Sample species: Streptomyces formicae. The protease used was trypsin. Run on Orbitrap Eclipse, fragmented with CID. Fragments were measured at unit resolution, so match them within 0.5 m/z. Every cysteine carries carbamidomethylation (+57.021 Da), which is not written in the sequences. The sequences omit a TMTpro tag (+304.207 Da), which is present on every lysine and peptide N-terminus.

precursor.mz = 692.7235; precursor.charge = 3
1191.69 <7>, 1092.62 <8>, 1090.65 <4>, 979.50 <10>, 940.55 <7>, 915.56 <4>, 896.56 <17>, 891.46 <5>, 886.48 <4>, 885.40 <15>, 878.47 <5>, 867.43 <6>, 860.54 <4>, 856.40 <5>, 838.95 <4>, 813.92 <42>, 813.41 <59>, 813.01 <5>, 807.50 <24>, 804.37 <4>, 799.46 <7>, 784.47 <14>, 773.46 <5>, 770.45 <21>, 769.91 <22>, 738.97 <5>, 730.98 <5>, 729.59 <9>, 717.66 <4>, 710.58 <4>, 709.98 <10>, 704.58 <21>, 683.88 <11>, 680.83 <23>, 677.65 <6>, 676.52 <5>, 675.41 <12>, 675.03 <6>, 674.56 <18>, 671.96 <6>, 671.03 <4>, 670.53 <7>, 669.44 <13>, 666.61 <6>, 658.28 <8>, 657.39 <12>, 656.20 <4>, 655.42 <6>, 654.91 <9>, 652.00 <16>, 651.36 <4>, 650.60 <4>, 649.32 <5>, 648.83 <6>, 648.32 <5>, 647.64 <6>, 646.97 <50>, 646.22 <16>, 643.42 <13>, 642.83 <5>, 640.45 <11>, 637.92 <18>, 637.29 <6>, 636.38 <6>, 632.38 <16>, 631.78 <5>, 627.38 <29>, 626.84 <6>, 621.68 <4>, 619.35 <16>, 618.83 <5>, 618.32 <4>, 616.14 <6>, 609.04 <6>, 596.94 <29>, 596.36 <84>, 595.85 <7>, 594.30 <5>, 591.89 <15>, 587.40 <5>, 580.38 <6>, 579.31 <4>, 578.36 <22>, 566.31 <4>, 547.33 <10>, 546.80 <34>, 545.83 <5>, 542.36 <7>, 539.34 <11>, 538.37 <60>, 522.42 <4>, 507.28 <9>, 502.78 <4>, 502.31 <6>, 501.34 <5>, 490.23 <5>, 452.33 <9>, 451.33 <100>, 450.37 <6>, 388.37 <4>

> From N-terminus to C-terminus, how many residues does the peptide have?
It contains 13 residues.

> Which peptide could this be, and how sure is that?
1) LIDFADLVTDMSK (0.99)

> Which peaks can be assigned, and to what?
ion	m/z
y1	451.33
y1 isotope	452.33
y2	538.37
y2 isotope	539.34
b7^2+	546.80
b8^2+	596.36
b9-18^2+	637.92
b9^2+	646.97
y3	669.44
y3 isotope	670.53
b10^2+	704.58
b11^2+	769.91
y11^2+	773.46
y4	784.47
b12^2+	813.41
y5-18	867.43
y5	885.40
y5 isotope	886.48
b6	979.50
b7	1092.62
b8	1191.69

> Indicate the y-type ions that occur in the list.
y1, y2, y3, y4, y5 and y11.

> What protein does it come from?
Cob(I)alamin adenosyltransferase (KY5_1770, A0A291Q5H5), residues 173 to 185.

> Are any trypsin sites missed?
Count: 0.

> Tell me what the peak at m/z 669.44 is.
m/z 669.44 represents y3, namely the last 3 residues (MSK), charge 1+.